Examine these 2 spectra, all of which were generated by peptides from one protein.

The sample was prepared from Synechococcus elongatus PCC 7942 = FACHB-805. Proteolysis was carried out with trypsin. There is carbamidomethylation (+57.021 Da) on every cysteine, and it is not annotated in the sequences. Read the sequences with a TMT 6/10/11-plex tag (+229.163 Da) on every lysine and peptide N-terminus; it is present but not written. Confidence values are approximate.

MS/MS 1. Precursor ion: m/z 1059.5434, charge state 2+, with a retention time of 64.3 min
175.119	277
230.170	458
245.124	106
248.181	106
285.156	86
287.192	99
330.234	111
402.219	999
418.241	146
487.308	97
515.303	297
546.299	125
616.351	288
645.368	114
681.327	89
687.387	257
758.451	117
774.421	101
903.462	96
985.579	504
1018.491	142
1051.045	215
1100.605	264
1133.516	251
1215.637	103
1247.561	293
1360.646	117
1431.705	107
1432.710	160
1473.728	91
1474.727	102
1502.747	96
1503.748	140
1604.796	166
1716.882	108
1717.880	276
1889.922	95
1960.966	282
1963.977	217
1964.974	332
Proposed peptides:
1. GDLTASEDDNILVQGVSR (99%)
Peak identities:
175.119	277	y1
230.170	458	intact tag
245.124	106	y2-NH3
248.181	106	unassigned
285.156	86	internal VQG
287.192	99	b1
330.234	111	unassigned
402.219	999	b2
418.241	146	y4
487.308	97	a3
515.303	297	b3
546.299	125	y5
616.351	288	b4
645.368	114	y6
681.327	89	unassigned
687.387	257	b5
758.451	117	y7
774.421	101	b6
903.462	96	b7
985.579	504	y9
1018.491	142	b8
1051.045	215	unassigned
1100.605	264	y10
1133.516	251	b9
1215.637	103	y11
1247.561	293	b10
1360.646	117	b11
1431.705	107	y13
1432.710	160	y13 isotope
1473.728	91	b12
1474.727	102	b12 isotope
1502.747	96	y14
1503.748	140	y14 isotope
1604.796	166	unassigned
1716.882	108	y16
1717.880	276	unassigned
1889.922	95	unassigned
1960.966	282	unassigned
1963.977	217	unassigned
1964.974	332	unassigned

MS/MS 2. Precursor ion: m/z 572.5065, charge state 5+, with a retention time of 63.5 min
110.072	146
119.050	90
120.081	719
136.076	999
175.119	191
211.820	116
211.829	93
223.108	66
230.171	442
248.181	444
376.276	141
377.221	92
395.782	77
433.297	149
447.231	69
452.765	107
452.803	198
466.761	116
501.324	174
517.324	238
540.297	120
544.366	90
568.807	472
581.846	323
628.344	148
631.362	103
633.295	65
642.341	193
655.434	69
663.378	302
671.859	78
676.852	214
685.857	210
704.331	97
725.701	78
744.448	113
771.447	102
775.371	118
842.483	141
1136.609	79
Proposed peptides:
1. DRGGIGFFGFSYYEENKGK (99%)
Peak identities:
110.072	146	unassigned
119.050	90	unassigned
120.081	719	Imm-F
136.076	999	Imm-Y
175.119	191	unassigned
211.820	116	unassigned
211.829	93	unassigned
223.108	66	unassigned
230.171	442	intact tag
248.181	444	unassigned
376.276	141	y1
377.221	92	unassigned
395.782	77	y3++
433.297	149	y2
447.231	69	unassigned
452.765	107	unassigned
452.803	198	y4++
466.761	116	b7++
501.324	174	unassigned
517.324	238	y5++
540.297	120	b8++
544.366	90	unassigned
568.807	472	b9++
581.846	323	y6++
628.344	148	unassigned
631.362	103	unassigned
633.295	65	unassigned
642.341	193	b10++
655.434	69	unassigned
663.378	302	y7++
671.859	78	unassigned
676.852	214	b11-H2O++
685.857	210	b11++
704.331	97	unassigned
725.701	78	unassigned
744.448	113	unassigned
771.447	102	unassigned
775.371	118	unassigned
842.483	141	unassigned
1136.609	79	b9

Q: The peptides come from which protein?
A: Protein SphX (sphX, P39665).

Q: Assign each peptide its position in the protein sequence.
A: GDLTASEDDNILVQGVSR (190-207), DRGGIGFFGFSYYEENKGK (208-226).

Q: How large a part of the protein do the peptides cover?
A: covered=37; length=337 residues; coverage=11%